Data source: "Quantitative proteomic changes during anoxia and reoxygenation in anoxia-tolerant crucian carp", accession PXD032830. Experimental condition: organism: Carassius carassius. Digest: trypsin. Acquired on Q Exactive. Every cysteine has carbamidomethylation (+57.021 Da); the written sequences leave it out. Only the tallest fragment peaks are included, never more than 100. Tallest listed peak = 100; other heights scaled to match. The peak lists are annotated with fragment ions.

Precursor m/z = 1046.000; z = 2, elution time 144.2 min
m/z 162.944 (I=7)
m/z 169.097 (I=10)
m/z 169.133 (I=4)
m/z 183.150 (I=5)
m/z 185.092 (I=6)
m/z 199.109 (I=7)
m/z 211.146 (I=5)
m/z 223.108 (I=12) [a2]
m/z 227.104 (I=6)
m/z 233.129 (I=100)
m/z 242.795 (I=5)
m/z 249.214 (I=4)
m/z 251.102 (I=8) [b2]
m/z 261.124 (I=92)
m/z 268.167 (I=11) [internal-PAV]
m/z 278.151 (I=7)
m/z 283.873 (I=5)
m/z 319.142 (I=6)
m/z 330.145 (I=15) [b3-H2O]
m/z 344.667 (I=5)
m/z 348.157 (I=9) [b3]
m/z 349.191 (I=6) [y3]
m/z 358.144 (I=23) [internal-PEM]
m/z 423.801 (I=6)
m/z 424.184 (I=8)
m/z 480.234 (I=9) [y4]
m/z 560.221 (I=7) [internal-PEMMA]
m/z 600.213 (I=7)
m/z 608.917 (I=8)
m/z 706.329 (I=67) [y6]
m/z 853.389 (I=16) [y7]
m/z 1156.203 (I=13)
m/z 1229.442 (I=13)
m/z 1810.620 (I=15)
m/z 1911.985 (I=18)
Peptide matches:
1. SYPYYPSPAVLFPEMMAK: 90%
Molecular formula: C100H143N19O26S2; Matched intensity: 33%; Bond coverage: 6 of 17; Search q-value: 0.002; Precursor neutral mass: 2089.985 Da; Termini: one end was not made by the enzyme; Order not shown by the fragments: S1-Y2, Y4-L11, P13-E14, M16-K18